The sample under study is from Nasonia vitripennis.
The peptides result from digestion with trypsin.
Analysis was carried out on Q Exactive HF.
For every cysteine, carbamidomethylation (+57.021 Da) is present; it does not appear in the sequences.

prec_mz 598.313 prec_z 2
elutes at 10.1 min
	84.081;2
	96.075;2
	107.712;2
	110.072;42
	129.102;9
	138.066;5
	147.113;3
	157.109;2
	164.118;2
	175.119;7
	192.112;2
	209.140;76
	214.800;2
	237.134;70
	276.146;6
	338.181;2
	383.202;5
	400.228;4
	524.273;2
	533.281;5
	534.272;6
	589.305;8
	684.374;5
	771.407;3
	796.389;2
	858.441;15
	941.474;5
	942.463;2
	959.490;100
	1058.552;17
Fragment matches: y1 +R at 175.119, y3 +PQ at 400.228, y6 +GVQ at 684.374, y7 +S at 771.407, y8 +S at 858.441, y9 +T at 959.490, y10 +V at 1058.552, b2 +HV at 237.134, b3 +T at 338.181, b8 at 796.389, y1-H2O at 157.109, y3-NH3 at 383.202, y9-H2O at 941.474, y9-NH3 at 942.463, a2 at 209.140, parent-H2O++ at 589.305, imm H at 110.072
Rank 1: HVTSSGVQPQR
Estimated confidence: 99%
Other possibilities: -
Calculated mass: 1194.6105 Da; Intensity explained: 88%; Bond coverage: 7 of 10; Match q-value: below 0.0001; Neutral mass: 1194.611 Da